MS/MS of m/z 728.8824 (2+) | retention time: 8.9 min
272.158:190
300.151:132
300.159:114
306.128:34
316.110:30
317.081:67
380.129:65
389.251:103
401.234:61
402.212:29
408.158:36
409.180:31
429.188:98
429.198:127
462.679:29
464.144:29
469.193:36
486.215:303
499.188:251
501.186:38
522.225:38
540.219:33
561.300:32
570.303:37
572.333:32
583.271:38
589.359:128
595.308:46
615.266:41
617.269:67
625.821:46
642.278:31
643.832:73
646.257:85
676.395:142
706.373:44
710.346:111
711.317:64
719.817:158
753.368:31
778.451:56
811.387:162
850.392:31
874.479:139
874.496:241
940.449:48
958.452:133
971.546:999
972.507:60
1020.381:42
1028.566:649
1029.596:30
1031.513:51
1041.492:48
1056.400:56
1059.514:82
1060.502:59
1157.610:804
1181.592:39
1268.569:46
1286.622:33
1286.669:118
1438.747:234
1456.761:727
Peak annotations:
389.251,y3 +LTR
589.359,y5 +TV
676.395,y6 +S
874.496,y8 +PT
971.546,y9 +P
1028.566,y10 +G
1157.610,y11 +E
1286.669,y12 +E
643.832,y12++
300.159,b2 +[Carbamidomethyl]-LE
429.198,b3 +E
486.215,b4 +G
583.271,b5 +P
1181.592,b11
572.333,y5-NH3
570.303,y11-H2O++
850.392,b8-H2O
272.158,a2
1456.761,precursor
Sequence: [Carbamidomethyl]-LEEGPPTSTVLTR
Posterior probability: 0.75

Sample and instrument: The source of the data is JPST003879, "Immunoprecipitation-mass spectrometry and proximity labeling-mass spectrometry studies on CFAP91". The sample was sourced from Mus musculus. Sample conditions: method: nanoLC-MS/MS, timsTOF Pro. Peptides were generated by digestion with trypsin.